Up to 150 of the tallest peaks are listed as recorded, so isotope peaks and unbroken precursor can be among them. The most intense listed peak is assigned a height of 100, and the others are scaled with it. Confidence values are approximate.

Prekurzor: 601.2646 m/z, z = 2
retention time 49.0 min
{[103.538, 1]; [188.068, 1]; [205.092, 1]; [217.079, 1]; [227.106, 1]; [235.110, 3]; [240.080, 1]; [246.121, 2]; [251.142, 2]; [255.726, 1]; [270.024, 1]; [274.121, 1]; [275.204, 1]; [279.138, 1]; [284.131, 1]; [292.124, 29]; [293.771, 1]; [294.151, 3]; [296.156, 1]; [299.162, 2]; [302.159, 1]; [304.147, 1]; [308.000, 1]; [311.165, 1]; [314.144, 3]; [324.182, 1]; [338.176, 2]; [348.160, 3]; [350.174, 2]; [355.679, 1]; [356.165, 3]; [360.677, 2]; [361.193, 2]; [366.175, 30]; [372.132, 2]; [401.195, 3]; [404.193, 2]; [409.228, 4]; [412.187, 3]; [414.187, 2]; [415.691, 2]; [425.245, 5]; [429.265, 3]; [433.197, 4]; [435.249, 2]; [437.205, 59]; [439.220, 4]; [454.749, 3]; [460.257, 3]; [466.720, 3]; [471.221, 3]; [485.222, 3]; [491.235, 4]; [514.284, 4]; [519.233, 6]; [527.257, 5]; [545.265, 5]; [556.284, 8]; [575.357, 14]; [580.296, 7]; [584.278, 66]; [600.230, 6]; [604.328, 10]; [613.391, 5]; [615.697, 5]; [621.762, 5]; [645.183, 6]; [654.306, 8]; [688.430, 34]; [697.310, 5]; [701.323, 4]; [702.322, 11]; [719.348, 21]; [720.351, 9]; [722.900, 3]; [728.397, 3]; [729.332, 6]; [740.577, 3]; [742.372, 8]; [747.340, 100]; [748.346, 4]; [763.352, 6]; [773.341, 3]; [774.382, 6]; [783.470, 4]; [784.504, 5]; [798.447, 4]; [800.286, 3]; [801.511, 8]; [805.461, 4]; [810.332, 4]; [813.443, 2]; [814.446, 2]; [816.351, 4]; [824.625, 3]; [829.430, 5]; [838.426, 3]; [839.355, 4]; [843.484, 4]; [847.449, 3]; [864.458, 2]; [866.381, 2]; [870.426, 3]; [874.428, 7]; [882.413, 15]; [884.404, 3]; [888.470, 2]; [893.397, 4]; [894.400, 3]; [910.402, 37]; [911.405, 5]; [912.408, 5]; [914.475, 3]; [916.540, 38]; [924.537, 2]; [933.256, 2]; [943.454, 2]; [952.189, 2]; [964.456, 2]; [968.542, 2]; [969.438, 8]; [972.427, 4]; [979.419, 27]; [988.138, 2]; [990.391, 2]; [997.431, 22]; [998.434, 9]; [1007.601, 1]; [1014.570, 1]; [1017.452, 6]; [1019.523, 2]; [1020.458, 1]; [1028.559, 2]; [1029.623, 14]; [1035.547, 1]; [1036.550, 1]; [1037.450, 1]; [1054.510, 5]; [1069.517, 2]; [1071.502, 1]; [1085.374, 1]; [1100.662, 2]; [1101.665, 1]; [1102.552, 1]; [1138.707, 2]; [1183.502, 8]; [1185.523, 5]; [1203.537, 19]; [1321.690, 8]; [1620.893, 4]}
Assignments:
205.092 y1 +W
292.124 y2 +S
366.175 b3 +DLH
437.205 b4 +A
584.278 b5 +F
747.340 b6 +Y
910.402 b7 +Y
997.431 b8 +S
274.121 y2-H2O
348.160 b3-H2O
729.332 b6-H2O
979.419 b8-H2O
338.176 a3
556.284 a5
719.348 a6
882.413 a7
969.438 a8
356.165 int(HAF)
519.233 int(HAFY)
720.351 a6+i
748.346 b6+i
911.405 b7+i
912.408 b7+2i
998.434 b8+i
Peptide: DLHAFYYSW (prob. 99%)
Elemental formula: C60H72N12O15 | Mass error: -7.8 ppm | Intensity explained: 49% | Backbone bonds with an ion: 6 of 8 | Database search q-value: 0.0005 | Residues whose order the peaks leave open: D1-H3
Another precursor seems to contribute: TAIDILTTVVR (2+), giving b4 401.195, b5 514.284, y6 688.430, y7 801.511, y8 916.540, y9 1029.623, y10 1100.662

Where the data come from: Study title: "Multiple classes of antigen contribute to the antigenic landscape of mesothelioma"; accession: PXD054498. Taxon: Homo sapiens. Sample conditions: material: pleural effusion cells; clinical group: epithelioid malignant pleural mesothelioma; extract: HLA class I peptides (W6/32 immunoprecipitation). Sample preparation did not include digestion with a protease. Spectra from Bruker Daltonics timsTOF series.